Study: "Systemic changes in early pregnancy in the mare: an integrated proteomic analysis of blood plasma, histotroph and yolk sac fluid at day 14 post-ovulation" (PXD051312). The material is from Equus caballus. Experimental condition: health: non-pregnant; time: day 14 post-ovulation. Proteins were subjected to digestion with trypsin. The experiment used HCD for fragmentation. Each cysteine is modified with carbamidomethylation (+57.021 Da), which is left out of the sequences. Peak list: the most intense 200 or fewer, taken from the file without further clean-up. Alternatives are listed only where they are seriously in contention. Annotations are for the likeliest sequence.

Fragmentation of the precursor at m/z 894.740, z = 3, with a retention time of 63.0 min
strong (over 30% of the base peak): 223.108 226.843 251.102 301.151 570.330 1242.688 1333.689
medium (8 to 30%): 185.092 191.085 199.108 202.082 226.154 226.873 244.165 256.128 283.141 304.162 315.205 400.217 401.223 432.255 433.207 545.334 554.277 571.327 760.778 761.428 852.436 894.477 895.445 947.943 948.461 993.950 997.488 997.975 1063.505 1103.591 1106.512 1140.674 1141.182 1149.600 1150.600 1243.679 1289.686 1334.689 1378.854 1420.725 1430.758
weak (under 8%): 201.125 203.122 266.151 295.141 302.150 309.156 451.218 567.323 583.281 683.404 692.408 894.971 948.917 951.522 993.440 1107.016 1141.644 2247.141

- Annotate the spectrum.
  223.108 → a2
251.102 → b2
1333.689 → y11
1334.689 → y11 13C
1420.725 → y12
1150.600 → y9 13C
852.436 → y6
1149.600 → y9
433.207 → b4-H2O
432.255 → y3
304.162 → y2
993.950 → y17²⁺ 13C
545.334 → y4
451.218 → b4
692.408 → y5
993.440 → y17²⁺

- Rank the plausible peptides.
    SYLSM(+15.99)VGSCCTSPSPTVCFLKER, 99%